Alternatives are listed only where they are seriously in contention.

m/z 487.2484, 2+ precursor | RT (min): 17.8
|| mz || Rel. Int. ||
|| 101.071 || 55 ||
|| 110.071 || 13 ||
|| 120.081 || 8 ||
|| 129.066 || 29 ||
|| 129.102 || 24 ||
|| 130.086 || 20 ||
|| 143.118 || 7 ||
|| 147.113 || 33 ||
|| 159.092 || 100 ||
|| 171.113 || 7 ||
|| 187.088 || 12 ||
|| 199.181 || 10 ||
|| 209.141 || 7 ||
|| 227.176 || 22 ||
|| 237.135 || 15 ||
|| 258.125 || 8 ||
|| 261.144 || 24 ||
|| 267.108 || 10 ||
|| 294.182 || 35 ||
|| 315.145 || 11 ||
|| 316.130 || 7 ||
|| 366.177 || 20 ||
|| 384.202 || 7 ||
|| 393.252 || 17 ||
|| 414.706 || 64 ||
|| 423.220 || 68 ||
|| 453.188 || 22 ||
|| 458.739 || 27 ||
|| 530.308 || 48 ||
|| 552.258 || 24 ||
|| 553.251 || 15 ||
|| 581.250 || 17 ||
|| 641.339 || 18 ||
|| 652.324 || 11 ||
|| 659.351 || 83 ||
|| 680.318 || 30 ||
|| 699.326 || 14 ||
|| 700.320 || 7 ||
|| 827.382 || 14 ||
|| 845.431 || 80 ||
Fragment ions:
147.113 y1 +K
294.182 y2 +F
393.252 y3 +V
530.308 y4 +H
659.351 y5 +E
845.431 y6 +W
423.220 y6++
458.739 y7++ +A
129.066 b2 +GA
315.145 b3 +W
581.250 b5 +EH
680.318 b6 +V
827.382 b7 +F
129.102 y1-H2O
130.086 y1-NH3
641.339 y5-H2O
414.706 y6-NH3++
101.071 a2
553.251 a5
652.324 a6
209.141 HV-CO internal
237.135 HV internal
258.125 AW internal
267.108 EH internal
316.130 WE internal
366.177 EHV internal
384.202 HVF internal
453.188 WEH internal
552.258 WEHV internal
110.071 imm. H
120.081 imm. F
159.092 imm. W
Peptide candidates: {"GAWEHVFK": "high, 99%"}
Monoisotopic mass: 972.4818 Da
Explained intensity: 90%
Cleavages seen: 7 of 7
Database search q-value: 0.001
Observed mass: 972.482 Da
Termini: one end was not made by the enzyme

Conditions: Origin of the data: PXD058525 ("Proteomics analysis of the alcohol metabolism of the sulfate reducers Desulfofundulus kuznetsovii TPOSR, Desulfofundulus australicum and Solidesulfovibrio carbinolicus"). Sample conditions: organism: Desulfofundulus kuznetsovii; strain: TPOSR; material: cells; genotype: wild type; treatment: electron donor: lactate (control); dose: 20 mM; time: mid-exponential phase; setting: 55 °C. Protease used: trypsin. Acquisition details: instrument Orbitrap Exploris 480, fragmentation HCD.